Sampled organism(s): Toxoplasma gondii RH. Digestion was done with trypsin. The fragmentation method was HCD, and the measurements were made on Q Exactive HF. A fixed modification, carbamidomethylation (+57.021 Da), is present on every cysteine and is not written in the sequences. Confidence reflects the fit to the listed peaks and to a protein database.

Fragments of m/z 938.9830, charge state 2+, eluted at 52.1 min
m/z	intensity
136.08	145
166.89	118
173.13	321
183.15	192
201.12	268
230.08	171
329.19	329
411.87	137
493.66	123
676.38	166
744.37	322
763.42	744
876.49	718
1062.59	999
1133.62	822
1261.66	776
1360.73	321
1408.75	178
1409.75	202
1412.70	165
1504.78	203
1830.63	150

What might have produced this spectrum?
#1 SLGDGSVQAWISSLFGPR	99%

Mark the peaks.
m/z 173.13: a2
m/z 201.12: b2
m/z 230.08: int GDG
m/z 329.19: y3
m/z 676.38: y6
m/z 744.37: b8
m/z 763.42: y7
m/z 876.49: y8
m/z 1062.59: y9
m/z 1133.62: y10
m/z 1261.66: y11
m/z 1360.73: y12
m/z 1504.78: y14